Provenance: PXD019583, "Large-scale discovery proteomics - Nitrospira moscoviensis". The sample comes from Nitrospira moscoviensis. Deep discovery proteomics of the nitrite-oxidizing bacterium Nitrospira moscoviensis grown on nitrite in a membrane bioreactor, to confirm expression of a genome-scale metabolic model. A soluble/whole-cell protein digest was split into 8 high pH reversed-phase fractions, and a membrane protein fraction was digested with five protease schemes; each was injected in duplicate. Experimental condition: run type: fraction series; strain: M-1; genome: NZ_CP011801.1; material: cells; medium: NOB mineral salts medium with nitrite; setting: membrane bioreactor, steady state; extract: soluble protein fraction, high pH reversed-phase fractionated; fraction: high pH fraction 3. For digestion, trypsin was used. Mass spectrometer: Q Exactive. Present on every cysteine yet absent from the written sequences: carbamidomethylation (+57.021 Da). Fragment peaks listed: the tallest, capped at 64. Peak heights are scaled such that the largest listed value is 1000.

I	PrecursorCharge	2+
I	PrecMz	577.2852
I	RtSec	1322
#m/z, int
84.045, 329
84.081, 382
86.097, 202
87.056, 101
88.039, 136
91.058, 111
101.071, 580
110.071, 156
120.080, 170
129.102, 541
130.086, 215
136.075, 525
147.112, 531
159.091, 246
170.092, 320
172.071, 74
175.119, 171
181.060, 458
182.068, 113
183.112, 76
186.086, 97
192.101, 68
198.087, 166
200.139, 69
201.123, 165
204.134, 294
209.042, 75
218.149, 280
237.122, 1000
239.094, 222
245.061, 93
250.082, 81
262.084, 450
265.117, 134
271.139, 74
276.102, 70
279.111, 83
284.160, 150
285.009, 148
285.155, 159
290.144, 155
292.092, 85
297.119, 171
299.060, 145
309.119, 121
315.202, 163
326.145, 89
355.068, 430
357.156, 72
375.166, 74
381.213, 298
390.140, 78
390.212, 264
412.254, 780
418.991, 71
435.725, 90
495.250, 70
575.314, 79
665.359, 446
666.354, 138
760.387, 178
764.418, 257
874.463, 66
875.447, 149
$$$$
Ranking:
1. NM[Oxidation]QVGNIYAK (99%)
Modifications: oxidation on M2 | Calculated monoisotopic mass: 1152.5597 Da | Explained intensity: 42% | Source protein: Putative SAM-dependent methyltransferase (NITMOv2_3500, A0A0K2GH06) | Residues: 288-297 | Measured neutral mass: 1152.556 Da | Residues whose order the peaks leave open: N1-M2, G5-I7
Peak annotations:
Imm-Q-NH3 84.045
Imm-K-NH3 84.081
Imm-L/I 86.097
a1 87.056
Imm-Q 101.071
y1-H2O 129.102
y1-NH3 130.086
Imm-Y 136.075
y1 147.112
b2-CH4SO 198.087
y2-H2O 200.139
y2-NH3 201.123
y2 218.149
b2-NH3 245.061
b2 262.084
internal-VGN 271.139
internal-QVG 285.155
b3-CH4SO 326.145
internal-M[Oxidation]QV 375.166
y3 381.213
b3 390.140
y6 665.359